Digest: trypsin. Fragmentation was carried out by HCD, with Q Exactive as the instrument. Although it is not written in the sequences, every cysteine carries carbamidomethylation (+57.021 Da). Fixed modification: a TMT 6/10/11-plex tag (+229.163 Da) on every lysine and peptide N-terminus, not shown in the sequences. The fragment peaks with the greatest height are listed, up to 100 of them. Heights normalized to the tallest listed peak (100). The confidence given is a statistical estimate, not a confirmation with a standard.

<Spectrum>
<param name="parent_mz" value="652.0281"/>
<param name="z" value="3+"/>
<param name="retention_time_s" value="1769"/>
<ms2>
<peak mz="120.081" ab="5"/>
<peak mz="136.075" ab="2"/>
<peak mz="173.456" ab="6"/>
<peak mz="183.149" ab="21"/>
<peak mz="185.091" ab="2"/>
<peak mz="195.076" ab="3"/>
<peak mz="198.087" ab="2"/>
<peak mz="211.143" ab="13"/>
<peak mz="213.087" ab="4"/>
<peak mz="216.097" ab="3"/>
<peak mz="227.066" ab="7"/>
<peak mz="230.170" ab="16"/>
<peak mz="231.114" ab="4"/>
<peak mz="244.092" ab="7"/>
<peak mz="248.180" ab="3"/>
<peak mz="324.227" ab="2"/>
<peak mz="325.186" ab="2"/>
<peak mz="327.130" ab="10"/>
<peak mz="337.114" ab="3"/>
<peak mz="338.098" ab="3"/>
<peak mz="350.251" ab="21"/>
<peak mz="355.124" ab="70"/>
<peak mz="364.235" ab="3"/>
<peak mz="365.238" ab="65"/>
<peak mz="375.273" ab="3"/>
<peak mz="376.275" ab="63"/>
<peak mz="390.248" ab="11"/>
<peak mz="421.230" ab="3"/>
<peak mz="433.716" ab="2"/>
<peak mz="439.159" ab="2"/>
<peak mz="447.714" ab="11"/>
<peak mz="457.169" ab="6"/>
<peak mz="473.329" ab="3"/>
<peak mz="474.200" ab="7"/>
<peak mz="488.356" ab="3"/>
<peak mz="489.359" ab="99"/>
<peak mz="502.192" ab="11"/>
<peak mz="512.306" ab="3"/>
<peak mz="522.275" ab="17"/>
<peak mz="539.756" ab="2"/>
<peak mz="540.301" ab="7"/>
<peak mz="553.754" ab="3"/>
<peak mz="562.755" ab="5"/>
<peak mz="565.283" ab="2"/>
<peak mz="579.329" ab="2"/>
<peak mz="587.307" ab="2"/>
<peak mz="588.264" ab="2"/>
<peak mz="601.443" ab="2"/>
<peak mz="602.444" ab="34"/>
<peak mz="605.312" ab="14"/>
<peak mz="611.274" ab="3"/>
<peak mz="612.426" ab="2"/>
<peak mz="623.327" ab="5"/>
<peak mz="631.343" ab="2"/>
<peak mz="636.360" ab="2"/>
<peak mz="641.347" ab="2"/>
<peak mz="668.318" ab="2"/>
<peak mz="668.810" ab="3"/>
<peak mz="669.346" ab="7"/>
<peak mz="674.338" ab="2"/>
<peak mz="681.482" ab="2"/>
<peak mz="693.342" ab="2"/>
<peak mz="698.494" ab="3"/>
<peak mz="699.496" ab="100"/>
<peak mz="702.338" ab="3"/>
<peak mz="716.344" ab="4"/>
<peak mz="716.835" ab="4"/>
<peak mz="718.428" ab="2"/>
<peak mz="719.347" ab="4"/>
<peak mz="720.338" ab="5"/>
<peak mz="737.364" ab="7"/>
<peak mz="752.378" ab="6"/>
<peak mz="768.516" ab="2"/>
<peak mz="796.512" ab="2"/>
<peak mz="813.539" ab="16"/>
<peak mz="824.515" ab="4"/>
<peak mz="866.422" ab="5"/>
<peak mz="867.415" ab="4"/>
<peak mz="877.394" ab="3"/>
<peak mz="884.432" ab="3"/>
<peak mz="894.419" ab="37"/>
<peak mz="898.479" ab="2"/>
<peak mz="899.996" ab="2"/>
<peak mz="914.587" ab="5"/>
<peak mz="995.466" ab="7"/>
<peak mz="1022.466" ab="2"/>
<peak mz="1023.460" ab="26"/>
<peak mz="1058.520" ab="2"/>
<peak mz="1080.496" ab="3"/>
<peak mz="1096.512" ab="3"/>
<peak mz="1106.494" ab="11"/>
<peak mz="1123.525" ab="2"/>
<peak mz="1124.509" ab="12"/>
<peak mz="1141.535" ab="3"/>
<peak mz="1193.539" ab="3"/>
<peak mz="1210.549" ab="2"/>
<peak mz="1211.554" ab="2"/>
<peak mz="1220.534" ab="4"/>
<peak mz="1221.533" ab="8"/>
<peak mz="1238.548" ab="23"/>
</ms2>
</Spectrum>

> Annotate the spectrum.
- y1, 376.275
- y2, 489.359
- y3, 602.444
- y4, 699.496
- y4^2+, 350.251
- y5, 813.539
- y6, 914.587
- b7, 1141.535
- y4-18, 681.482
- y5-17, 796.512
- b5-17, 894.419
- b6-17, 1023.460
- b7-18, 1123.525
- b7-17, 1124.509
- b8-17, 1238.548
- PL-28 internal, 183.149
- TN-18 internal, 198.087
- PL internal, 211.143
- TN internal, 216.097
- DQ internal, 244.092
- PLL internal, 324.227
- NPL internal, 325.186
- immonium F, 120.081
- immonium Y, 136.075
- cleaved tag, 230.170

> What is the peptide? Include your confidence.
#1 QDQFYETNPLLK - firm

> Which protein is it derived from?
Thylakoid soluble phosphoprotein (F13I12.120, Q9SD66), residues 45 to 56 (not unique: other genes encoding it, 2).

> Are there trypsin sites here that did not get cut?
There are none.